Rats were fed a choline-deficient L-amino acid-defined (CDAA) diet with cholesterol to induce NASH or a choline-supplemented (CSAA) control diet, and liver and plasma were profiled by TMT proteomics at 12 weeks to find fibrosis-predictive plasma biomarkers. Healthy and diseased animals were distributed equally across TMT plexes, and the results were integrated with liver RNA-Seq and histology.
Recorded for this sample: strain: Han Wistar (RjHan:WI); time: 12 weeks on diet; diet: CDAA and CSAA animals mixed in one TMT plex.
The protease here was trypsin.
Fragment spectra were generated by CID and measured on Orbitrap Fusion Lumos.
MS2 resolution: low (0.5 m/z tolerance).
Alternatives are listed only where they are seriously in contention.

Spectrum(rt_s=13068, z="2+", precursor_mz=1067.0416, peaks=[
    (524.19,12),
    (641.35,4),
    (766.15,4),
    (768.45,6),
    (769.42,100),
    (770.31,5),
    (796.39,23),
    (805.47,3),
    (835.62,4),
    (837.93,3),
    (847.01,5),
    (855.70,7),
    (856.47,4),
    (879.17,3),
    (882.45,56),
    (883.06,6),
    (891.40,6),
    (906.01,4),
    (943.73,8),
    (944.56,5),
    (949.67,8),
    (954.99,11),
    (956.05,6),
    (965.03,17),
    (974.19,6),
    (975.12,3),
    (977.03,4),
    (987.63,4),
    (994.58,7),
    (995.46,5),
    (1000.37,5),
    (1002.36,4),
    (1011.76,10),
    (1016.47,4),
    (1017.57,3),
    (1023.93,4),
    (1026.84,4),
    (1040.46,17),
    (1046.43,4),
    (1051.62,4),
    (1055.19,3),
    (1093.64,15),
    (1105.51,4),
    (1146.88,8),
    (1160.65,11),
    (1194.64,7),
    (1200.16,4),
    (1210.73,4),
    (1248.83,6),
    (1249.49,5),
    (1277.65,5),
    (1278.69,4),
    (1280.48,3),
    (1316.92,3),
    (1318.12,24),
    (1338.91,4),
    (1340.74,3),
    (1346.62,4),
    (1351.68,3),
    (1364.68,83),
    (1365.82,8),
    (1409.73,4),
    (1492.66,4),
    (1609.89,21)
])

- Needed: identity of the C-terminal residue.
  Tryptophan (W)

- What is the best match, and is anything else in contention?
  (+229.16)-ENPAQPGAVTGSATVTAFW (99%)

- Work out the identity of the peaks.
  524.19 [y4] | 641.35 [b4] | 769.42 [b5] | 770.31 [b5 13C] | 882.45 [y8] | 994.58 [b8] | 995.46 [b8 13C] | 1040.46 [y10] | 1093.64 [b9] | 1194.64 [b10] | 1210.73 [y12] | 1346.62 [y14-H2O] | 1364.68 [y14] | 1365.82 [y14 13C] | 1409.73 [b13] | 1609.89 [b15]

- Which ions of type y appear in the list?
  y4, y8, y10, y12 and y14.

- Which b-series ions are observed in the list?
  b4, b5, b8, b9, b10, b13 and b15.

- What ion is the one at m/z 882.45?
  The annotation at m/z 882.45 is y8, which stands for the last 8 residues (SATVTAFW), charge 1+.